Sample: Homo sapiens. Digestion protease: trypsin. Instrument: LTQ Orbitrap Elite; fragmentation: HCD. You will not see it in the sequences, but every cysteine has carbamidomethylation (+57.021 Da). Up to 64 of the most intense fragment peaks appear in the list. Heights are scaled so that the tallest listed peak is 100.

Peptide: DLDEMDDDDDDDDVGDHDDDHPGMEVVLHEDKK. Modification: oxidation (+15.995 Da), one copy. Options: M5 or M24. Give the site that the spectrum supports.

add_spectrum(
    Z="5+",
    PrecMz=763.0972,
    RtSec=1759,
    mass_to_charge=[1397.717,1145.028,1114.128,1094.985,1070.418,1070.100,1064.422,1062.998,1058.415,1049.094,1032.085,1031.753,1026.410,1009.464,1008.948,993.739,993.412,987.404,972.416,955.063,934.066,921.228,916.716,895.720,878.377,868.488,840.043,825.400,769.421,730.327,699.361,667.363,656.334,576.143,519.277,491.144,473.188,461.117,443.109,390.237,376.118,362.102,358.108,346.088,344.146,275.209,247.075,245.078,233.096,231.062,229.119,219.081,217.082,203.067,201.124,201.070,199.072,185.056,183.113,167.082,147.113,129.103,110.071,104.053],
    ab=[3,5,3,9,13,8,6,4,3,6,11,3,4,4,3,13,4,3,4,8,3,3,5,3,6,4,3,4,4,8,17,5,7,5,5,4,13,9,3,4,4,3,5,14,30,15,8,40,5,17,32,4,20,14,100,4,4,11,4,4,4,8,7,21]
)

Modified at M24: DLDEMDDDDDDDDVGDHDDDHPGM[Oxidation]EVVLHEDKK. The evidence from y12^2 at 699.361, y25^3 at 955.063 and y19^2 at 1094.985 fits M24 and not M5.

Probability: 98%
Labelled peaks: 201.124 a2; 245.078 int(DE); 229.119 b2; 344.146 b3; 104.053 imm. M; 217.082 int(DE-CO); 231.062 int(DD); 699.361 y12^2; 275.209 y2; 203.067 int(DD-CO); 346.088 int(DDD); 473.188 b4; 993.739 y26^3 M+1; 1032.085 y27^3 M+1; 1094.985 y19^2; 461.117 int(DDDD); 129.103 y1-H2O; 955.063 y25^3; 247.075 int(MD); 1070.100 y28^3; 730.327 y19^3; 656.334 y5; 110.071 imm. H; 878.377 y23^3; 358.108 int(DEM-H2O); 916.716 y24^3; 519.277 y4; 667.363 y12-CH4SO^2; 219.081 int(MD-CO); 993.412 y26^3; 769.421 y6; 376.118 int(DEM); 147.113 y1; 390.237 y3; 868.488 y7; 491.144 int(DEMD); 825.400 y14^2; 840.043 y22^3; 1008.948 y17^2; 362.102 int(MDD); 1031.753 y27^3; 1397.717 y12